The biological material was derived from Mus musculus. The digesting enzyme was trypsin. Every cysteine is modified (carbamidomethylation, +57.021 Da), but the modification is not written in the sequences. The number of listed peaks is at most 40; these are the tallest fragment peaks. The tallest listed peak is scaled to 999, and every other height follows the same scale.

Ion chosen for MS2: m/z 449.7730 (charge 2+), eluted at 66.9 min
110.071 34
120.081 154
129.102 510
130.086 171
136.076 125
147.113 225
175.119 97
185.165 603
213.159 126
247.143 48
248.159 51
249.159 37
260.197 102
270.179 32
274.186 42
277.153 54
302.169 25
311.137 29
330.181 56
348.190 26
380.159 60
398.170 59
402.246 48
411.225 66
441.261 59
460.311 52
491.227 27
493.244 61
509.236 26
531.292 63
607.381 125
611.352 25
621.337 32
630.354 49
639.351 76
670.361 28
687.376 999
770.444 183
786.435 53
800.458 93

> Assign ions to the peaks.
120.081 imm. F, 129.102 y1-H2O+, 130.086 y1-NH3+, 136.076 imm. Y, 147.113 y1+, 260.197 y2+, 330.181 int(FSI-H2O), 348.190 int(FSI), 380.159 int(YFS-H2O), 398.170 int(YFS), 441.261 p-NH3++, 460.311 y4+, 509.236 b4-NH3+, 607.381 y5+, 611.352 a5+, 621.337 b5-H2O+, 639.351 b5+, 770.444 y6+

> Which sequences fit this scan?
KYFSIIK
Match confidence: firm

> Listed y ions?
y1, y2, y4, y5 and y6.

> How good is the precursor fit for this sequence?
Theoretical m/z = 449.7735, thus error = -1.0 ppm.

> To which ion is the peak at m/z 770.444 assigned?
mz=770.444; ion=y6+; description=the last 6 residues (YFSIIK), charge 1+